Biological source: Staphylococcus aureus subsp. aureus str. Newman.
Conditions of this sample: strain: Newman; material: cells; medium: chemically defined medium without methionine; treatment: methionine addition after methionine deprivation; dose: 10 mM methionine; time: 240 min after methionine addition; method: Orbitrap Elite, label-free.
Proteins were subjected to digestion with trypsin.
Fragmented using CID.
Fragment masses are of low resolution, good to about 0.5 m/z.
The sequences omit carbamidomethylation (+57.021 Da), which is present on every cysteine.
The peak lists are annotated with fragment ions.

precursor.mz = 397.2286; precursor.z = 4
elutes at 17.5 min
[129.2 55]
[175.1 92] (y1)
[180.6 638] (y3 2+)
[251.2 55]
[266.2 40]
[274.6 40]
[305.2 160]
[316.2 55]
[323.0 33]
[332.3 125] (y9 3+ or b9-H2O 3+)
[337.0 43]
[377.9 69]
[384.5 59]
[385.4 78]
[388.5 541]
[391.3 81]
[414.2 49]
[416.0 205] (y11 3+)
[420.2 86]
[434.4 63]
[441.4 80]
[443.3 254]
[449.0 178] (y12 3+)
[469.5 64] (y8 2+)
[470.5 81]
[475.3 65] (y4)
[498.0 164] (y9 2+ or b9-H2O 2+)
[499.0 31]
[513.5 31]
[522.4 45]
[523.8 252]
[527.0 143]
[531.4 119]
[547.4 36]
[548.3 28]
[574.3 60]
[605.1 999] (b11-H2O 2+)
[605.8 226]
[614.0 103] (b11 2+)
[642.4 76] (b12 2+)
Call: QLVNHGHILVDGKR
Match probability: 0.99
Elemental formula: C69H116N24O19
Theoretical neutral mass: 1584.8849 Da
Precursor mass error: +0.3 ppm
Matched intensity: 48%
Cleavages seen: 7 of 13
From protein: Small ribosomal subunit protein uS4 (rpsD, A6QHQ3)
Protein positions: 112-125